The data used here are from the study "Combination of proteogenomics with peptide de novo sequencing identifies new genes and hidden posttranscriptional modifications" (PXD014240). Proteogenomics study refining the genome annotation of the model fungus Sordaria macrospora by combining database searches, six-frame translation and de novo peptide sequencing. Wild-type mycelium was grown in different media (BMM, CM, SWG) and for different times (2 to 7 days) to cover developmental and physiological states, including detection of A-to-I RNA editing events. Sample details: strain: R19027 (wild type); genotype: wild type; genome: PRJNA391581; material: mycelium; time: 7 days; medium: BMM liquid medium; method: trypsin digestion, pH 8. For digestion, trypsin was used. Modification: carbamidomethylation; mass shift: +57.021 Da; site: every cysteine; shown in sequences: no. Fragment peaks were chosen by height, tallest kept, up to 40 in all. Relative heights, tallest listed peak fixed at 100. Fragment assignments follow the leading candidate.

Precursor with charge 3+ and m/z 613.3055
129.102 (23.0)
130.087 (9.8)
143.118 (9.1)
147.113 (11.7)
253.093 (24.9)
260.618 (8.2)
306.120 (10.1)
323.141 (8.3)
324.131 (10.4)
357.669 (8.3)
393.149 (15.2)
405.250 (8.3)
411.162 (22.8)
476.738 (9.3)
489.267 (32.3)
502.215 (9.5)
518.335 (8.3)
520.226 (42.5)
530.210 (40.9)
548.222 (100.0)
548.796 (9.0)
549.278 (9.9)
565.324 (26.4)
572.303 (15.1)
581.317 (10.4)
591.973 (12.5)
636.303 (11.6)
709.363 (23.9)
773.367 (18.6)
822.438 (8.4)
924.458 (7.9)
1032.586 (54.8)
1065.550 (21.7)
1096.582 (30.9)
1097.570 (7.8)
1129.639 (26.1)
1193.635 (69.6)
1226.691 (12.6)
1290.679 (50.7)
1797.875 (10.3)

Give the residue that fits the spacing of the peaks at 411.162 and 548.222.
The difference is 137.060, which corresponds to histidine (H), residue mass 137.059.

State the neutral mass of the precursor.
By the relation M = (m/z − 1.00728) × 3, M is 1836.895 Da.

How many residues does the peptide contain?
The peptide is 17 residues long.

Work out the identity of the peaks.
y1 (147.113), y5 (489.267), y6 (636.303), y7 (773.367), y10 (1096.582), y10^2 (548.796), y11 (1193.635), y12 (1290.679), b2 (253.093), b3 (324.131), b4 (411.162), b5 (548.222), b6^2 (323.141), b9^2 (476.738), b10 (1065.550), y1-H2O (129.102), y1-NH3 (130.087), y6-CH4SO (572.303), y7-CH4SO (709.363), y10-CH4SO (1032.586), y11-CH4SO (1129.639), y12-CH4SO (1226.691), b3-H2O (306.120), b4-H2O (393.149), b5-H2O (530.210), a5 (520.226), precursor-CH4SO^3 (591.973), internal PPPL (405.250), internal PPPLI (518.335)

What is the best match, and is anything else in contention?
HDASHPPPLIHM(+15.99)PSSAK
Estimated confidence: firm, 99%
Other contenders: none

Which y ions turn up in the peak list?
y1, y5, y6, y7, y10, y11 and y12.

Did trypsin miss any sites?
No missed sites.

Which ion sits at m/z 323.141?
m/z 323.141 corresponds to b6^2, i.e. the first 6 residues (HDASHP), charge 2+.

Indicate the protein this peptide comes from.
Glc8 protein (SMACR_07952, A0A8S8ZSQ0), residues 47 to 63.